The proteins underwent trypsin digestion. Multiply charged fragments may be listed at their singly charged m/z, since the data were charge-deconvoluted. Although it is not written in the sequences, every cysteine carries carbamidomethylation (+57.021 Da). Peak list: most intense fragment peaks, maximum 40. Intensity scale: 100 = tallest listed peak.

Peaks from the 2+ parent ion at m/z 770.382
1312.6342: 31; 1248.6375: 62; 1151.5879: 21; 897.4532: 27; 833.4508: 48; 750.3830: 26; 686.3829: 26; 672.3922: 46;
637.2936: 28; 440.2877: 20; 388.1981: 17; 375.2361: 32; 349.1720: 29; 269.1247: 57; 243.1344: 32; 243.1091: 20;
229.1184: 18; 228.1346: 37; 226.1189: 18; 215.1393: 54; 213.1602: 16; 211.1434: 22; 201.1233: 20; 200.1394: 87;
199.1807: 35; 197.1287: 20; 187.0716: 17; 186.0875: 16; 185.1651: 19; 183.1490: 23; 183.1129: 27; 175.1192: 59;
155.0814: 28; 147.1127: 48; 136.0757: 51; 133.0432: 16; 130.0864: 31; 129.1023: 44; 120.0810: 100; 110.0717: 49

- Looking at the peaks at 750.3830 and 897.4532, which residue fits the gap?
  The step is 147.0702; phenylalanine (F) has residue mass 147.0684 and matches it.

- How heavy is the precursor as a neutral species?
  Neutral mass: 1538.749 Da; formula: (m/z − 1.00728) × 2.

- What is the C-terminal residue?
  Arginine, i.e. R.

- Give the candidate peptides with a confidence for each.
  #1 NLPGNFFIM[Oxidation]DSLR, probability 99%

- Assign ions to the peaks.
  {"120.08": "imm(F)", "200.14": "a2", "1248.64": "y11-CH4SO", "175.12": "y1", "269.12": "int(PGN)", "833.45": "y7-CH4SO", "228.13": "b2", "375.24": "y3", "1312.63": "y11", "637.29": "y5", "897.45": "y7", "686.38": "y6-CH4SO", "750.38": "y6", "1151.59": "y10-CH4SO"}